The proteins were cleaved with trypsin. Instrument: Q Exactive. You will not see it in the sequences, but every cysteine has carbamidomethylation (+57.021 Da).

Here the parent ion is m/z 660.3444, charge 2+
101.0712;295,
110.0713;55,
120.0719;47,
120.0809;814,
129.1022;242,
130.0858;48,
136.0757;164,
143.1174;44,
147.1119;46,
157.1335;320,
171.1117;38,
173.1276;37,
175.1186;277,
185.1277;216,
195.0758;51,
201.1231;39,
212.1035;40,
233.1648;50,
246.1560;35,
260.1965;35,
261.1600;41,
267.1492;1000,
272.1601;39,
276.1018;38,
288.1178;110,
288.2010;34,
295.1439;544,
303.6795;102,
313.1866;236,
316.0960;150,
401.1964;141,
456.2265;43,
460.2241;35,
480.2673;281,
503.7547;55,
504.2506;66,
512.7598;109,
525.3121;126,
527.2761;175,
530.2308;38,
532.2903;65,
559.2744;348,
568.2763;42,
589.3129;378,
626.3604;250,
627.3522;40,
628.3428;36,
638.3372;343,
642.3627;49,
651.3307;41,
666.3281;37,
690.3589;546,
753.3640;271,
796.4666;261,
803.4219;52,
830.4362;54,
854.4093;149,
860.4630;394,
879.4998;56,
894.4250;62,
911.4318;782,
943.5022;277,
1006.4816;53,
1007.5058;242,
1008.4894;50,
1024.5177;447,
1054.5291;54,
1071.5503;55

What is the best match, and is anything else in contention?
1) ALQM[Oxidation]GLTGPM[Oxidation]LR [0.99]

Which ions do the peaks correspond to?
101.0712: imm. Q, 157.1335: a2, 175.1186: y1, 185.1277: b2, 272.1601: int(GLT), 288.2010: y2, 313.1866: b3, 460.2241: b4, 504.2506: y9^2+, 525.3121: y5-64, 532.2903: y4, 559.2744: y10-18^2+, 568.2763: y10^2+, 589.3129: y5, 626.3604: y6-64, 628.3428: precursor-64^2+, 651.3307: precursor-18^2+, 690.3589: y6, 796.4666: y8-64, 860.4630: y8, 943.5022: y9-64, 1007.5058: y9